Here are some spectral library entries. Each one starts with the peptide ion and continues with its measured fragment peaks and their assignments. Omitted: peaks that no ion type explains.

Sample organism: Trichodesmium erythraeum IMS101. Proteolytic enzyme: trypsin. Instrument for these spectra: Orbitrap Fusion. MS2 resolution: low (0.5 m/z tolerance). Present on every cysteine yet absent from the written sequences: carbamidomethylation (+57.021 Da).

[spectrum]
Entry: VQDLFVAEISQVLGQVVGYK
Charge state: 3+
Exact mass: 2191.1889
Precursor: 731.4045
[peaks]
228.13 367 [b2]
367.15 901 [y3]
428.26 289 [a4]
466.21 440 [y4]
547.23 275 [y5-H2O]
565.23 419 [y5]
603.27 238 [b5]
675.33 272 [y6-H2O]
685.38 224 [b6-NH3]
702.41 255 [b6]
750.40 1000 [y7]
773.33 271 [b7]
863.47 986 [y8]
902.43 461 [b8]
903.45 219 [b8 M+1]
962.54 324 [y9]
Estimated probability: 99%

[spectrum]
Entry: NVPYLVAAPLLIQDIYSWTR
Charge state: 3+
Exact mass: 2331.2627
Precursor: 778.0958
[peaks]
159.12 241 [Imm-W]
186.13 741 [a2]
214.10 235 [b2]
276.01 145 [y2]
445.19 303 [y3-NH3]
462.15 261 [y3]
549.29 428 [y4]
587.35 233 [b5]
669.24 163 [b6-NH3]
695.32 188 [y5-NH3 or y11-H2O++]
712.34 591 [y5]
713.29 346 [y5 M+1]
825.50 1000 [y6]
826.43 575 [y6 M+1]
940.31 516 [y7]
1068.41 714 [y8]
1069.48 570 [y8 M+1]
1164.56 146 [y9-NH3]
1181.49 261 [y9]
1182.43 238 [y9 M+1]
1504.70 177 [y12]
Estimated probability: 99%